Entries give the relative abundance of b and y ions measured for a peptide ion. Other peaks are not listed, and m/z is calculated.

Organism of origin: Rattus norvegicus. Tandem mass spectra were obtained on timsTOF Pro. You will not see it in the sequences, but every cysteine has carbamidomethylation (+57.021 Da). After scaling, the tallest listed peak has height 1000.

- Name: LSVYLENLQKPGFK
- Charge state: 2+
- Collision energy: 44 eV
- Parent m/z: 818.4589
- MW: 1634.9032
|idx|mz|RA|assignment|
|:---|:---|:---|:---|
|1|300.192|1000|b3|
|2|448.255|657|y4|
|3|576.339|481|b5|
|4|576.350|444|y5|
|5|705.382|509|b6|
|6|817.493|500|y7|
|7|819.425|528|b7|
|8|931.536|454|y8|
|9|932.509|463|b8|
|10|1060.567|806|b9|
|11|1060.579|176|y9|
|12|1173.663|398|y10|
//

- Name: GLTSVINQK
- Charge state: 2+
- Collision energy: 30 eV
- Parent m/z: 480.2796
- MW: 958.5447
|idx|mz|RA|assignment|
|:---|:---|:---|:---|
|1|272.160|367|b3|
|2|275.171|198|y2|
|3|359.193|234|b4|
|4|389.214|911|y3|
|5|458.261|250|b5|
|6|502.298|472|y4|
|7|571.345|141|b6|
|8|601.367|762|y5|
|9|688.399|903|y6|
|10|789.446|1000|y7|
//

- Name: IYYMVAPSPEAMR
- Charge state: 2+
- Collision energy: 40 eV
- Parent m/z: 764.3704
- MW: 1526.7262
|idx|mz|RA|assignment|
|:---|:---|:---|:---|
|1|277.155|404|b2|
|2|440.218|980|b3|
|3|571.258|1000|b4|
|4|603.292|430|y5|
|5|670.327|331|b5|
|6|741.364|384|b6|
|7|787.377|543|y7|
|8|858.414|172|y8|
|9|957.482|60|y9|
|10|1088.523|444|y10|
|11|1251.586|252|y11|
//

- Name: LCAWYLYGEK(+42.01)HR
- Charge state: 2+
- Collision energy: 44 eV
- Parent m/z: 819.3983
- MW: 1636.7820
|idx|mz|RA|assignment|
|:---|:---|:---|:---|
|1|274.122|431|b2|
|2|312.178|481|y2|
|3|345.159|425|b3|
|4|482.283|625|y3|
|5|531.238|406|b4|
|6|611.326|363|y4|
|7|668.347|1000|y5|
|8|694.302|131|b5|
|9|807.386|462|b6|
|10|831.411|644|y6|
|11|944.495|725|y7|
|12|1027.471|206|b8|
|13|1107.558|350|y8|
|14|1156.513|231|b9|
|15|1293.637|206|y9|
|16|1364.675|231|y10|
|17|1463.678|231|b11|
|18|1524.705|275|y11|
//

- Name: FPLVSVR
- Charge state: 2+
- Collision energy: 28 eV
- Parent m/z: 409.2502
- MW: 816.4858
|idx|mz|RA|assignment|
|:---|:---|:---|:---|
|1|358.213|260|b3|
|2|361.219|358|y3|
|3|460.288|287|y4|
|4|573.372|1000|y5|
|5|670.425|181|y6|
//

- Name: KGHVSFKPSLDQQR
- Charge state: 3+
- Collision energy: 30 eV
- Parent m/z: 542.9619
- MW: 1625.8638
|idx|mz|RA|assignment|
|:---|:---|:---|:---|
|1|323.183|719|b3|
|2|392.727|728|b7^2|
|3|422.220|842|y7^2|
|4|422.251|465|b4|
|5|431.236|202|y3|
|6|441.253|938|b8^2|
|7|486.267|772|y8^2|
|8|509.283|544|b5|
|9|546.263|614|y4|
|10|598.825|903|b11^2|
|11|603.317|667|y10^2|
|12|652.852|579|y11^2|
|13|656.352|281|b6|
|14|659.347|807|y5|
|15|721.381|640|y12^2|
|16|746.379|710|y6|
|17|749.892|438|y13^2|
|18|784.446|877|b7|
|19|843.432|588|y7|
|20|968.531|1000|b9|
|21|971.527|333|y8|
|22|1205.627|184|y10|
//

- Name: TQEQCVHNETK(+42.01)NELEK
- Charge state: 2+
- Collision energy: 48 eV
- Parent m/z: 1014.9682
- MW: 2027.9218
|idx|mz|RA|assignment|
|:---|:---|:---|:---|
|1|230.114|417|b2|
|2|276.155|450|y2|
|3|359.156|639|b3|
|4|389.239|533|y3|
|5|487.215|439|b4|
|6|518.282|50|y4|
|7|632.325|372|y5|
|8|647.245|355|b5|
|9|746.314|289|b6|
|10|802.430|439|y6|
|11|883.373|1000|b7|
|12|903.478|250|y7|
|13|997.416|183|b8|
|14|1032.521|328|y8|
|15|1126.458|283|b9|
|16|1146.564|294|y9|
|17|1283.623|111|y10|
|18|1382.691|428|y11|
//

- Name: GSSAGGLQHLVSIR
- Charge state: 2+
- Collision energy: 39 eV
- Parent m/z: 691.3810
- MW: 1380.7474
|idx|mz|RA|assignment|
|:---|:---|:---|:---|
|1|375.235|485|y3|
|2|474.303|1000|y4|
|3|530.257|833|b7|
|4|587.388|727|y5|
|5|658.315|682|b8|
|6|724.446|803|y6|
|7|852.505|864|y7|
|8|965.589|576|y8|
|9|1007.527|470|b11|
|10|1022.611|303|y9|
|11|1079.632|727|y10|
|12|1150.669|833|y11|
//

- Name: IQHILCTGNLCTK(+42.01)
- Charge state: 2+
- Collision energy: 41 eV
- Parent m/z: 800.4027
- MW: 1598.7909
|idx|mz|RA|assignment|
|:---|:---|:---|:---|
|1|290.171|397|y2|
|2|379.209|323|b3|
|3|450.202|1000|y3|
|4|492.293|444|b4|
|5|563.286|226|y4|
|6|605.377|424|b5|
|7|677.329|284|y5|
|8|734.350|385|y6|
|9|765.408|276|b6|
|10|835.398|230|y7|
|11|866.455|335|b7|
|12|923.477|163|b8|
|13|995.428|222|y8|
|14|1037.520|171|b9|
|15|1108.513|51|y9|
|16|1150.604|218|b10|
|17|1310.634|78|b11|
|18|1411.682|171|b12|
//